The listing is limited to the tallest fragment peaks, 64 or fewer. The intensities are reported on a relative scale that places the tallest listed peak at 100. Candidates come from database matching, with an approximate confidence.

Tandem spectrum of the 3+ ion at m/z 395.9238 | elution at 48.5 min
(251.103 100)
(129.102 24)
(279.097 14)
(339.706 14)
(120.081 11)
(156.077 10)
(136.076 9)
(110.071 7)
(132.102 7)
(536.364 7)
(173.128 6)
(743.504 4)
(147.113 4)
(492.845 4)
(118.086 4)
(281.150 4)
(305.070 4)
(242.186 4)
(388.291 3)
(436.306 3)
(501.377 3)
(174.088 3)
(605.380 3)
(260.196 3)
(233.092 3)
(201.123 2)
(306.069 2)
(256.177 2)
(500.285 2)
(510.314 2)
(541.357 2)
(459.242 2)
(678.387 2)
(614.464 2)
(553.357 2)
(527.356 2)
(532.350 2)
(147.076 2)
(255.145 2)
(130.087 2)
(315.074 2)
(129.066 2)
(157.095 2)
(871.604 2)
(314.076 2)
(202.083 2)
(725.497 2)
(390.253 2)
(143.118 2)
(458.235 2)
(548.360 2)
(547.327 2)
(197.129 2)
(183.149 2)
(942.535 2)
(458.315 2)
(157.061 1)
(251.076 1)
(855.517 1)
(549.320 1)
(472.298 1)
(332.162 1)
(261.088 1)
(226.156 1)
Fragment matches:
147.113: y1 +K
260.196: y2 +I
388.291: y3 +K
501.377: y4 +L
614.464: y5 +L
743.504: y6 +E
871.604: y7 +K
436.306: y7^2
492.845: y8^2 +L
536.364: y9^2 +S
202.083: b2 +NS
129.102: y1-H2O
130.087: y1-NH3
242.186: y2-H2O
725.497: y6-H2O
527.356: y9-H2O^2
174.088: a2
390.253: p-NH3^3
Interpretation: NSLKELLKIK
Match probability: 90%
Runners-up: none in contention
Chemical formula: C54H100N14O15
Error: +0.3 ppm
Bonds covered: 9 of 9
Protein: Endoribonuclease LACTB2 (LACTB2, Q53H82)

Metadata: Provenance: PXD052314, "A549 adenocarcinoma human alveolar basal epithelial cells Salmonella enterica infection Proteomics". The study's record names Escherichia coli and Homo sapiens. Conditions of this sample: strain: A549; material: cells. The peptides were analyzed without enzymatic digestion. These are HCD spectra acquired on Orbitrap Exploris 480.